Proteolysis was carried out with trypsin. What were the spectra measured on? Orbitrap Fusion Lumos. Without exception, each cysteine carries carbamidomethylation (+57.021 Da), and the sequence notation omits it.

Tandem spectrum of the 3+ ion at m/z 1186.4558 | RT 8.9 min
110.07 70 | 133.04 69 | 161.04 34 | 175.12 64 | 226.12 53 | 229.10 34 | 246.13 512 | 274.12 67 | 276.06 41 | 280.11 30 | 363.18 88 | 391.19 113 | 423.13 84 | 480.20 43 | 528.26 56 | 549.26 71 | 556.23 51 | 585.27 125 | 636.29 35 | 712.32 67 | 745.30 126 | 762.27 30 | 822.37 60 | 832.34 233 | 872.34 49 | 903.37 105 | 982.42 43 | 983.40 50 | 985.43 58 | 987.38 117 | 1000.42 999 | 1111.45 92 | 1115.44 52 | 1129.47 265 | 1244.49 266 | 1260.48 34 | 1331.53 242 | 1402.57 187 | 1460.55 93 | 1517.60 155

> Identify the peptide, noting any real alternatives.
CIPQHWYCDQETDCFDASDEPASCGHSER [firm]

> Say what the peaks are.
110.07: imm(H)
133.04: a1
175.12: y1
226.12: int PQ
246.13: a2
274.12: b2
276.06: int CD
363.18: int PQH
391.19: y3
423.13: int DCF
528.26: y4
549.26: int PQHW
556.23: y10-18(2+)
585.27: y5
636.29: b5
712.32: int PQHWY
745.30: y6
822.37: b6
832.34: y7
872.34: int PQHWYC
903.37: y8
982.42: y9-18
983.40: y9-17
985.43: b7
1000.42: y9
1111.45: y10-18
1129.47: y10
1244.49: y11
1260.48: b9
1331.53: y12
1402.57: y13
1517.60: b11

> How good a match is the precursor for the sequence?
The calculated m/z comes out at 1186.4556, for an error of +0.2 ppm.

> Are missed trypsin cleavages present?
Count: 0.

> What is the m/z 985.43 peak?
The signal at m/z 985.43 corresponds to b7, namely the first 7 residues (CIPQHWY), charge 1+.

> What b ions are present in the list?
b2, b5, b6, b7, b9 and b11.